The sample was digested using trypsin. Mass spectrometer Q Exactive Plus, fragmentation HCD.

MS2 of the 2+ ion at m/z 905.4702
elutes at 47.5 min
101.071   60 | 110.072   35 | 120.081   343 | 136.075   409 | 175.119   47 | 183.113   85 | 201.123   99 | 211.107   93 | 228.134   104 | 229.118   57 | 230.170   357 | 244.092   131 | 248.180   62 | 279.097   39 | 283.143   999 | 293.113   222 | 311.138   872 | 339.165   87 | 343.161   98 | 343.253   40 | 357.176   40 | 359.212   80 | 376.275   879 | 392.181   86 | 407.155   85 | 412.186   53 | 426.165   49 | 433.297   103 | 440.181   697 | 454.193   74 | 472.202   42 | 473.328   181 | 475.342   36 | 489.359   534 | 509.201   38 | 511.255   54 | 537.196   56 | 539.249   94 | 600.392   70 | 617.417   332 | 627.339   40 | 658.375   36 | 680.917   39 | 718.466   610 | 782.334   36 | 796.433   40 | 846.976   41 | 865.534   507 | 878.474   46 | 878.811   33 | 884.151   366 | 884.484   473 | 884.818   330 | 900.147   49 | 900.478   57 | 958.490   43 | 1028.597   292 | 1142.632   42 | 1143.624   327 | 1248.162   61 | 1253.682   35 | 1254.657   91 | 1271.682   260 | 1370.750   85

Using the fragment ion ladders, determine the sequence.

Precursor m/z 905.4702 at 2+ works out to 1808.926 Da neutral mass.

y ladder (C-terminus first), start = water + proton (19.018):
y1 376.275: +357.257 = K(+229.16)
y2 489.359: +113.084 = L/I
y3 617.417: +128.058 = Q
y4 718.466: +101.049 = T
y5 865.534: +147.068 = F
y6 1028.597: +163.063 = Y
y7 1143.624: +115.027 = D
y8 1271.682: +128.058 = Q
y9 1370.750: +99.068 = V
Last y -> MH+ (whole peptide): 439.18 = a gap of unknown composition

b ions read from the N-terminal end; the starting point is a proton (1.007):
b2 311.138: +310.131 = perhaps F + Y (order unknown)
b3 440.181: +129.043 = E
b4 539.249: +99.068 = V
b6 782.334: +243.085 = perhaps D + Q, or E + N, or G + W (order unknown)

What the steps support is <gap 310.131>EVQDYFTQLK[TMT6plex]; they leave the rest open. L stands for leucine or isoleucine, which have the same mass.

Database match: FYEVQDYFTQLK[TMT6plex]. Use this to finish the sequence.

- FY: calculated 310.132, observed 310.131
Total: 1808.919 Da calculated, 1808.926 Da from the precursor.

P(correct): 0.99
Fragment matches: immonium Q 101.07, immonium F 120.08, immonium Y 136.08, internal-EV-CO 201.12, internal-EV-H2O 211.11, internal-VQ 228.13, internal-EV 229.12, whole tag 230.17, internal-QD 244.09, internal-DY 279.10, a2 283.14, internal-YE 293.11, b2 311.14, internal-EVQ-H2O 339.17, internal-VQD 343.16, internal-EVQ 357.18, y1 376.28, internal-YEV 392.18, internal-QDY 407.16, a3 412.19, internal-DYF 426.17, b3 440.18, internal-EVQD 472.20, y2 489.36, a4 511.26, b4 539.25, y3-NH3 600.39, y3 617.42, y8-H2O++ 627.34, y4 718.47, b6 782.33, y5 865.53, y6 1028.60, y7 1143.62, y8-NH3 1254.66, y8 1271.68, y9 1370.75